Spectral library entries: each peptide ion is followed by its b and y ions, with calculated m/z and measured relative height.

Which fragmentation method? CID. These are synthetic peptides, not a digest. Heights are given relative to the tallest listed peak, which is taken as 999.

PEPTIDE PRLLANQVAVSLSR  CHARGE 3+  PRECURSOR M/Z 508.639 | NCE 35
• 175.119 — 10 y1,
• 254.161 — 10 b2,
• 262.151 — 60 y2,
• 281.171 — 20 y5 2+,
• 316.690 — 30 y6 2+,
• 333.208 — 10 b6 2+,
• 366.224 — 50 y7 2+,
• 367.245 — 20 b3,
• 375.235 — 120 y3,
• 397.238 — 260 b7 2+,
• 430.253 — 50 y8 2+,
• 446.772 — 929 b8 2+,
• 462.267 — 340 y4,
• 480.329 — 70 b4,
• 482.290 — 340 b9 2+,
• 487.275 — 30 y9 2+,
• 522.793 — 50 y10 2+,
• 531.825 — 250 b10 2+,
• 551.366 — 30 b5,
• 561.336 — 410 y5,
• 575.341 — 120 b11 2+,
• 632.373 — 999 y6,
• 665.409 — 40 b6,
• 675.399 — 30 b13 2+,
• 731.441 — 150 y7,
• 793.468 — 120 b7,
• 892.536 — 30 b8,
• 963.573 — 30 b9

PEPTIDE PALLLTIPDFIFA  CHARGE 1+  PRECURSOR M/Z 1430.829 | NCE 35
• 508.349 — 126 b5,
• 609.397 — 161 b6,
• 709.356 — 413 y6,
• 722.481 — 321 b7,
• 819.534 — 46 b8,
• 822.440 — 103 y7,
• 923.487 — 57 y8,
• 934.561 — 115 b9,
• 1036.571 — 69 y9,
• 1081.629 — 230 b10,
• 1149.655 — 23 y10,
• 1194.713 — 448 b11,
• 1262.740 — 46 y11,
• 1333.777 — 46 y12,
• 1341.782 — 999 b12

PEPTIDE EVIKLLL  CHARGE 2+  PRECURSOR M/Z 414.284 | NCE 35
• 132.102 — 649 y1,
• 229.118 — 100 b2,
• 245.186 — 175 y2,
• 300.228 — 225 y5 2+,
• 342.202 — 50 b3,
• 358.270 — 575 y3,
• 486.365 — 999 y4,
• 599.449 — 350 y5,
• 696.465 — 50 b6

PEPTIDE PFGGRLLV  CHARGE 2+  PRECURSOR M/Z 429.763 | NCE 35
• 245.128 — 240 b2,
• 302.150 — 20 b3,
• 314.682 — 20 b6 2+,
• 371.224 — 320 b7 2+,
• 381.237 — 30 y7 2+,
• 515.273 — 10 b5,
• 557.377 — 40 y5,
• 614.398 — 999 y6,
• 628.357 — 20 b6,
• 741.441 — 50 b7,
• 761.467 — 290 y7